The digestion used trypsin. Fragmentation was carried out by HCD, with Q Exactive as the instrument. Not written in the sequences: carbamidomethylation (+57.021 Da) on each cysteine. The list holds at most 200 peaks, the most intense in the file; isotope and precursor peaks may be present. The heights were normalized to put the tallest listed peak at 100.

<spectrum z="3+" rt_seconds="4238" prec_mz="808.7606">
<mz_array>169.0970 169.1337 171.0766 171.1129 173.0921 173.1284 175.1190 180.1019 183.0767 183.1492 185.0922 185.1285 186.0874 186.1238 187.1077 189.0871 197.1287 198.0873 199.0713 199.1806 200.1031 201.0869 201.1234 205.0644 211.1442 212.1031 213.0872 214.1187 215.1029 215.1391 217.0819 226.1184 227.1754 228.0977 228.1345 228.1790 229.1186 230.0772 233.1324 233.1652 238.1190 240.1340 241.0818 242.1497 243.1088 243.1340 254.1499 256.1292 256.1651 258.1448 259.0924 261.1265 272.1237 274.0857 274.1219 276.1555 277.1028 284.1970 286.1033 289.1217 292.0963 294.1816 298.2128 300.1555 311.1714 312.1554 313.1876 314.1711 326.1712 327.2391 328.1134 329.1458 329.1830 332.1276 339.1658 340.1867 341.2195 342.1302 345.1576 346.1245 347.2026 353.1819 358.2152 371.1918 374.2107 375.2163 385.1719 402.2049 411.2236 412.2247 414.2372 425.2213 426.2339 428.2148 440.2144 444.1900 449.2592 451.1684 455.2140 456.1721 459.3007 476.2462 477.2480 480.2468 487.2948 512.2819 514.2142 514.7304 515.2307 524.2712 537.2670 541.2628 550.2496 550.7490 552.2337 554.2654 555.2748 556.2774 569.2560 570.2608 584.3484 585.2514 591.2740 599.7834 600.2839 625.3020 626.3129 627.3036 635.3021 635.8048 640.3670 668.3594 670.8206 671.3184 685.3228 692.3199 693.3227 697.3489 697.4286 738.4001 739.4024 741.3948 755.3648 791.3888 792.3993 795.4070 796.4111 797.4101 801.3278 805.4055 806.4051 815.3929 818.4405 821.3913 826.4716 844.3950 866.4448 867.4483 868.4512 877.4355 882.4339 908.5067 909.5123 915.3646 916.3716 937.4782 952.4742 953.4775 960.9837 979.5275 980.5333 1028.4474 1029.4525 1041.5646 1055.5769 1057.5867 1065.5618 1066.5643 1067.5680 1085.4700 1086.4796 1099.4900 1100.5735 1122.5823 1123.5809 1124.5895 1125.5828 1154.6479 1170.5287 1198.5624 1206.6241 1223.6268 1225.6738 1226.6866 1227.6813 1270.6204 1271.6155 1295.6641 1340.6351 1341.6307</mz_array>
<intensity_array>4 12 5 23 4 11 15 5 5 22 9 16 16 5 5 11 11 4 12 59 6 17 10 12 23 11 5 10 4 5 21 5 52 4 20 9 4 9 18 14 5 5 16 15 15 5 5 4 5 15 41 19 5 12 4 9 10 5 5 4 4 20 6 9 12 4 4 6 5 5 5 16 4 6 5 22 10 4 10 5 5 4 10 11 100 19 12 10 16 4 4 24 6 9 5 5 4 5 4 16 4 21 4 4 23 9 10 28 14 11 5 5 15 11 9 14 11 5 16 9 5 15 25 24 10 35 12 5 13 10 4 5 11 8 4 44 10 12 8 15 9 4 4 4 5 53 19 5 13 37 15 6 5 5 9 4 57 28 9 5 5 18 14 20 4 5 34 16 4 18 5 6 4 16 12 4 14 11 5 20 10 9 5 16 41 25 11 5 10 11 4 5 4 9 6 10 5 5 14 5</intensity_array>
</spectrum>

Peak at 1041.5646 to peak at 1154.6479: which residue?
Gap of 113.0833 observed, consistent with residue mass 113.0841 for leucine or isoleucine (L/I).

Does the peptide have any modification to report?
Yes, this peptide carries oxidation on M3 and oxidation on M12.

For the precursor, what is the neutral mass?
The neutral mass is 2423.260 Da, from (m/z − 1.00728) × 3.

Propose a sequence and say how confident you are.
IIM[+15.9949]LPLEASGLM[+15.9949]GSIAGIAEMFK
Confidence: 0.99

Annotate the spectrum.
199.1806 a2 | 227.1754 b2 | 228.1790 b2 M+1 | 240.1340 int(SGL-H2O) | 242.1497 int(IAG) | 258.1448 int(SGL) | 274.0857 int(M[+15.9949]GS-H2O) | 292.0963 int(M[+15.9949]GS) | 294.1816 y2 | 313.1876 int(AGIA) | 314.1711 int(LEA) | 329.1830 int(ASGL) | 332.1276 int(AEM) | 340.1867 int(PLE) | 371.1918 int(GIAE) | 374.2107 b3 | 375.2163 b3 M+1 | 411.2236 int(PLEA) | 412.2247 int(PLEA) M+1 | 425.2213 y3 | 459.3007 a4 | 487.2948 b4 | 554.2654 y4 | 555.2748 int(PLEASG) | 556.2774 int(PLEASG) M+1 | 584.3484 b5 | 625.3020 y5 | 627.3036 y12-NH3^2 | 697.4286 b6 | 791.3888 y16-NH3^2 | 795.4070 y7 | 796.4111 y7 M+1 | 797.4101 y7 M+2 | 826.4716 b7 | 866.4448 y8 | 867.4483 y8 M+1 | 868.4512 y8 M+2 | 960.9837 y19-NH3^2 | 979.5275 y9 | 980.5333 y9 M+1 | 1041.5646 b10 | 1123.5809 y11 | 1124.5895 y11 M+1 | 1154.6479 b11 | 1206.6241 y12-CH4SO | 1270.6204 y12 | 1271.6155 y12 M+1

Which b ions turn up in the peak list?
b2, b3, b4, b5, b6, b7, b10 and b11.

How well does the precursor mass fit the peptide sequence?
Calculated m/z: 808.7577; error: +3.5 ppm.